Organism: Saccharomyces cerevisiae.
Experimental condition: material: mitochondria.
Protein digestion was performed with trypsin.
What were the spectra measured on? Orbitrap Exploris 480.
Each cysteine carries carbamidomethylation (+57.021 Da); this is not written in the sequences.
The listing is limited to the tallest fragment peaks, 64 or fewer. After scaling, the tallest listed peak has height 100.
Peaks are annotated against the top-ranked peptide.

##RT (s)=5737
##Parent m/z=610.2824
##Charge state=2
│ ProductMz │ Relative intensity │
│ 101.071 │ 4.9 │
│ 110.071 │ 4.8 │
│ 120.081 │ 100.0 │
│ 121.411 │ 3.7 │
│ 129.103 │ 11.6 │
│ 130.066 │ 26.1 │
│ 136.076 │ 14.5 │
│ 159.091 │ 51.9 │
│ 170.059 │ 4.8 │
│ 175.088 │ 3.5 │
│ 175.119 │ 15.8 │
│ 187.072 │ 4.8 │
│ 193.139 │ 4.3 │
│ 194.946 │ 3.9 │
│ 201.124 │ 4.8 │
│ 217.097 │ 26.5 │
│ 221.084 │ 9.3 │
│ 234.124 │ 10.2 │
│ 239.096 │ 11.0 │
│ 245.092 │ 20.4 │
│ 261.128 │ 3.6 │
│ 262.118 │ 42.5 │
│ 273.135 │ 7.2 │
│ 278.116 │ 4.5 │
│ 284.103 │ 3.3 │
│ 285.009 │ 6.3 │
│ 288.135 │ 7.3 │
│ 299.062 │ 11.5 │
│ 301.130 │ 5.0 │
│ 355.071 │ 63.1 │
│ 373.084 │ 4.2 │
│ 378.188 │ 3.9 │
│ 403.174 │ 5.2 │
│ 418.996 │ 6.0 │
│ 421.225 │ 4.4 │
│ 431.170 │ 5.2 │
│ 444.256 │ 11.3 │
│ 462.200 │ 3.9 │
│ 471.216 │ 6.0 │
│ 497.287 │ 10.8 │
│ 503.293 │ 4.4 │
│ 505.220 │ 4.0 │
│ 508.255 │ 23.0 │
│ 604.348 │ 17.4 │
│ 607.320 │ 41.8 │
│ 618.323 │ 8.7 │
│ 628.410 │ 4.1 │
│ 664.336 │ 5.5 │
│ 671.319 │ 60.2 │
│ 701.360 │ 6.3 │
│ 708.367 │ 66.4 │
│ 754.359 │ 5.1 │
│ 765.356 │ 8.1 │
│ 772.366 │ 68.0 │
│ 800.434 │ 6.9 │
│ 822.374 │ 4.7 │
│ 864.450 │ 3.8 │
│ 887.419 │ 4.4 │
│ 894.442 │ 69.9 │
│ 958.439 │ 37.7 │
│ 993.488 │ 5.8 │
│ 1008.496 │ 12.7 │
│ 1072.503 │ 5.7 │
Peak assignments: y1 (175.12), y3 (421.23), y4 (508.26), y5 (671.32), y6 (772.37), y7 (958.44), b2 (262.12), y4-CH4SO (444.26), y5-CH4SO (607.32), y6-CH4SO (708.37), y6-H2O (754.36), y7-CH4SO (894.44), y7-NH3^2+ (471.22), y8-CH4SO (1008.50), b2-NH3 (245.09), b3-NH3 (431.17), a2 (234.12), NW-CO internal (273.14), WT internal (288.14), NW internal (301.13), imm F (120.08), imm Y (136.08), imm W (159.09)
Best match: FNWTYSM[Oxidation]VR
Confidence: 0.99
Chemical formula: C56H78N14O15S; Theoretical neutral mass: 1218.5492 Da; Error: +0.9 ppm; Explained intensity: 67%; Bonds covered: 6 of 8; From protein: Mitochondrial 15S rRNA processing factor CCM1 (CCM1, P48237); Residues: 816-824; Taxon: Saccharomyces cerevisiae